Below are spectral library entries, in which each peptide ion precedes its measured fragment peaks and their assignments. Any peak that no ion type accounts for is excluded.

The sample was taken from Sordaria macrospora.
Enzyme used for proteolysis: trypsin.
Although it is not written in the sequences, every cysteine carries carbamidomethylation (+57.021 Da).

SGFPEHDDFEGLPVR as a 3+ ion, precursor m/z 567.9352
120.0808 / 100 = F immonium;
145.0608 / 5 = b2+;
158.0925 / 1 = y1-NH3+;
169.1334 / 3 = internal-PV-CO;
175.1189 / 16 = y1+;
186.1235 / 8 = y3++;
197.1281 / 3 = internal-PV;
199.1077 / 3 = internal-PE-CO;
227.1020 / 3 = internal-PE;
249.0985 / 4 = internal-EH-H2O;
253.0928 / 5 = internal-HD;
267.1086 / 3 = internal-EH;
274.1870 / 3 = y2+;
292.1289 / 4 = b3+;
353.2301 / 2 = y3-H2O+;
354.2133 / 10 = y3-NH3+;
364.1640 / 3 = internal-PEH;
368.1194 / 4 = internal-HDD;
371.2401 / 49 = y3+;
479.1917 / 5 = internal-PEHD;
484.3254 / 5 = y4+;
515.1890 / 1 = internal-HDDF;
541.3457 / 51 = y5+;
583.7808 / 2 = y10-H2O++;
592.7877 / 19 = y10++;
594.2161 / 14 = internal-PEHDD;
648.3029 / 2 = y11-H2O++;
652.3740 / 2 = y6-H2O+;
657.3104 / 2 = y11++;
670.3878 / 17 = y6+;
696.8318 / 4 = y12-H2O++;
705.8361 / 21 = y12++;
741.2825 / 7 = internal-PEHDDF;
779.3752 / 3 = y13++;
817.4558 / 13 = y7+;
867.3251 / 2 = b8-H2O+;
885.3385 / 9 = b8+;
932.4850 / 15 = y8+;
1004.4080 / 3 = a9+;
1032.4044 / 7 = b9+;
1047.5117 / 28 = y9+;
1184.5681 / 11 = y10+;
1218.4717 / 10 = b11+;
1313.6016 / 4 = y11+
Probability: 0.99

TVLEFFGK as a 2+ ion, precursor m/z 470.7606
72.0813 / 10 = V immonium;
74.0604 / 5 = a1+;
84.0447 / 2 = E-H2O immonium;
84.0811 / 3 = K-NH3 immonium;
86.0968 / 18 = L/I immonium;
120.0808 / 9 = F immonium;
147.1126 / 5 = y1+;
173.1281 / 100 = a2+;
186.1232 / 3 = y2-H2O+;
201.1230 / 22 = b2+;
204.1341 / 12 = y2+;
215.1375 / 2 = internal-LE-CO;
243.1334 / 11 = internal-LE;
351.2024 / 14 = y3+;
390.2014 / 8 = internal-LEF;
498.2720 / 14 = y4+;
609.2965 / 3 = y5-H2O+;
740.3970 / 33 = y6+
Probability: 0.99

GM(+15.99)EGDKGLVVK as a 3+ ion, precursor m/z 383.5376
84.0447 / 4 = E-H2O immonium;
84.0812 / 72 = K-NH3 immonium;
86.0968 / 26 = L/I immonium;
102.0550 / 3 = E immonium;
129.1024 / 100 = y1-H2O+;
130.0864 / 59 = y1-NH3+;
141.0659 / 53 = b2-CH4SO+;
147.1131 / 92 = y1+;
173.1277 / 2 = y3++;
205.0638 / 24 = b2+;
228.1718 / 4 = y2-H2O+;
229.1538 / 2 = y2-NH3+;
229.6709 / 2 = y4++;
246.1808 / 52 = y2+;
270.1089 / 10 = b3-CH4SO+;
270.1808 / 16 = internal-GLV;
313.7176 / 3 = y6-NH3++;
322.2303 / 7 = y6++;
334.1060 / 2 = b3+;
345.2502 / 38 = y3+;
362.2038 / 26 = p-CH4SO+++;
369.2496 / 3 = internal-GLVV;
399.2501 / 2 = y8-H2O++;
408.2520 / 20 = y8++;
442.1582 / 12 = b5-CH4SO+;
458.3325 / 7 = y4+;
463.7697 / 42 = y9-H2O++;
472.7731 / 15 = y9++;
515.3557 / 32 = y5+;
627.2761 / 3 = b7-CH4SO+;
643.4483 / 4 = y6+;
804.3549 / 3 = b8+;
839.4305 / 4 = b9-CH4SO+
Probability: 0.99

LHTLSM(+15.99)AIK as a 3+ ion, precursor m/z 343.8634
74.0607 / 12 = y1++;
84.0811 / 26 = K-NH3 immonium;
86.0968 / 100 = L/I immonium;
110.0715 / 32 = H immonium;
129.1021 / 29 = y1-H2O+;
130.0863 / 34 = y1-NH3+;
147.1126 / 62 = y1+;
157.1336 / 19 = internal-AI-CO;
185.1280 / 3 = internal-AI;
187.1438 / 31 = internal-TL-CO;
215.1386 / 3 = internal-TL;
219.0807 / 2 = internal-M(+15.99)A;
223.1548 / 10 = a2+;
235.0750 / 2 = internal-SM(+15.99);
239.1137 / 15 = internal-HT;
242.1859 / 2 = y2-H2O+;
251.1505 / 67 = b2+;
260.1974 / 20 = y2+;
288.1012 / 4 = internal-SM(+15.99)A-H2O;
306.1099 / 8 = internal-SM(+15.99)A;
322.5300 / 4 = p-CH4SO+++;
331.2339 / 55 = y3+;
332.1647 / 3 = internal-M(+15.99)AI;
334.1869 / 25 = b3-H2O+;
339.7011 / 4 = y6++;
352.1976 / 38 = b3+;
414.2701 / 12 = y4-CH4SO+;
447.2695 / 9 = b4-H2O+;
465.2761 / 4 = b4+;
478.2674 / 11 = y4+;
501.3022 / 15 = y5-CH4SO+;
524.3221 / 3 = a5+;
534.3010 / 36 = b5-H2O+;
552.3215 / 4 = b5+;
565.3003 / 9 = y5+
Probability: 0.99